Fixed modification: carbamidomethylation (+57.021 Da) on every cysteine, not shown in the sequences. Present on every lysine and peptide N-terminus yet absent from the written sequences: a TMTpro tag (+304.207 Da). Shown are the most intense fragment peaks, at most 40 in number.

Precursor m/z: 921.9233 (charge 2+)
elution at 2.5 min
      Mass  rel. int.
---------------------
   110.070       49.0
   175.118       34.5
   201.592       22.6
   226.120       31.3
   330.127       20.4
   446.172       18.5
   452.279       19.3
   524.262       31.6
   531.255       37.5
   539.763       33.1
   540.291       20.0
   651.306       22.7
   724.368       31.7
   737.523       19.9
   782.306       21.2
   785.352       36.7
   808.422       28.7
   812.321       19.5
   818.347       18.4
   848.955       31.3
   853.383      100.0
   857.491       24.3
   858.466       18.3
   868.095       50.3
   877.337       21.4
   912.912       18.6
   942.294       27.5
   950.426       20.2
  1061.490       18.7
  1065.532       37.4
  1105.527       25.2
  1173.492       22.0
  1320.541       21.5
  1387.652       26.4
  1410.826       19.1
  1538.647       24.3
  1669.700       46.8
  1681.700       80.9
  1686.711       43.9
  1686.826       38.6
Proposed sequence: SSNMHEAEEWYR
Conf.: 0.55
What each peak is: 175.118 y1; 524.262 y3; 853.383 y6; 724.368 b4; 1061.490 b7; 531.255 b7^2; 912.912 precursor-H2O^2; 330.127 EAE internal; 110.070 immonium H

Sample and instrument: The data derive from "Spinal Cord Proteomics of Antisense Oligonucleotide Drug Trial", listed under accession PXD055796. Organism: Homo sapiens. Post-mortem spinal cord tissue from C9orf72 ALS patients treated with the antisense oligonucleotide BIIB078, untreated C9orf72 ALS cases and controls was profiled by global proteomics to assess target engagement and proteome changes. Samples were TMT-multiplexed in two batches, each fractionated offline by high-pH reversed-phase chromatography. The peptides come from proteins digested with trypsin. The peptide ions were fragmented by HCD; the mass spectrometer was Orbitrap Astral.